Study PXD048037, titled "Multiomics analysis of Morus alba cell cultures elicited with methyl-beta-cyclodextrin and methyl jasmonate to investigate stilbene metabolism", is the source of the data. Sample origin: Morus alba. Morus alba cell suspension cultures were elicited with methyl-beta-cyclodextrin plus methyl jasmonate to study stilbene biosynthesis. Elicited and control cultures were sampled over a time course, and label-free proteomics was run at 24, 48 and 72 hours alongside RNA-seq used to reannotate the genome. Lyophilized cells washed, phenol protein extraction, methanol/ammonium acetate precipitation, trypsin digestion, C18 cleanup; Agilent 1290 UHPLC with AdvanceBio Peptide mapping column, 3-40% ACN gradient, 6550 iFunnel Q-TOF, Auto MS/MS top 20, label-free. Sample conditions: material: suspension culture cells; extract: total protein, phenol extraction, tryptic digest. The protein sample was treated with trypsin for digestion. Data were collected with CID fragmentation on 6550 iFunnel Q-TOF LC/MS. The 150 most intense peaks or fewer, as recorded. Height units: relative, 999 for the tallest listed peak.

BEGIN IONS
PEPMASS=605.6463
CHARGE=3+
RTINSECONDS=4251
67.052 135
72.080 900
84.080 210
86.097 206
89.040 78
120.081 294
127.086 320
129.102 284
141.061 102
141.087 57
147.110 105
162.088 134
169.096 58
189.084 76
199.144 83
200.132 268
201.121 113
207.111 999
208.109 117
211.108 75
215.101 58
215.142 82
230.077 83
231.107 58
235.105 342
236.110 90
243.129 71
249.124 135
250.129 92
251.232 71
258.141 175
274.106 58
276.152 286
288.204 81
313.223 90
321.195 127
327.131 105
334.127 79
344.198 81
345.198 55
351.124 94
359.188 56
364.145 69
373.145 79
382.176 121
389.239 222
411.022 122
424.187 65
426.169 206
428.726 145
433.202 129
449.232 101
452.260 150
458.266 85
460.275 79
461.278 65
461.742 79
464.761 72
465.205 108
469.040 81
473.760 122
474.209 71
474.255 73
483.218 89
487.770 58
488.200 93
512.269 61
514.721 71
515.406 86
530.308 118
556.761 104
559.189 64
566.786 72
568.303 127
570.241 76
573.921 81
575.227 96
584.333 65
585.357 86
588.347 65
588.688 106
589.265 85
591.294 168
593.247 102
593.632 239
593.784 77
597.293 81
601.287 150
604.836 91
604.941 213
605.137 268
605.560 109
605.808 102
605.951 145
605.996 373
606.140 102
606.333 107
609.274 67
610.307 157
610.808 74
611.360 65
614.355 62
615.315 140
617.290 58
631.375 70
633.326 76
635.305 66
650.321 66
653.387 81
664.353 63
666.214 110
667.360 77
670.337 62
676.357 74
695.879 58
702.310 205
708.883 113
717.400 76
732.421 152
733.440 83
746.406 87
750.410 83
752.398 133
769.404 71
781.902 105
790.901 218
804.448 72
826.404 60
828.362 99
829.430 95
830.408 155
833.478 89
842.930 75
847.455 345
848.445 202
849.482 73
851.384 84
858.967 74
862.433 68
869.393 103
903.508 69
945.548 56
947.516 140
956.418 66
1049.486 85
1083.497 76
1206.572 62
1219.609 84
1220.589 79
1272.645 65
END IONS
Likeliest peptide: SFFTLSGEVDTK[Carbamyl]AIEK
Probability: 0.80
Precursor neutral mass: 1813.917 Da
Ions assigned: 147.110: y1+; 276.152: y2+; 389.239: y3+; 460.275: y4+; 631.375: y5+; 732.421: y6+; 847.455: y7+; 473.760: y8++; 566.786: y10++; 1219.609: y11+; 610.307: y11++; 790.901: y14++; 235.105: b2+; 382.176: b3+; 483.218: b4+; 869.393: b8+; 1083.497: b10+; 129.102: y1-H2O+; 258.141: y2-H2O+; 614.355: y5-NH3+; 829.430: y7-H2O+; 830.408: y7-NH3+; 464.761: y8-H2O++; 781.902: y14-H2O++; 465.205: b4-H2O+; 851.384: b8-H2O+; 826.404: b15-NH3++; 207.111: a2+; 359.188: int TLSG; 72.080: V immonium; 84.080: K-NH3 immonium; 86.097: L/I immonium; 120.081: F immonium; 236.110: b2+ isotope; 610.808: y11++ isotope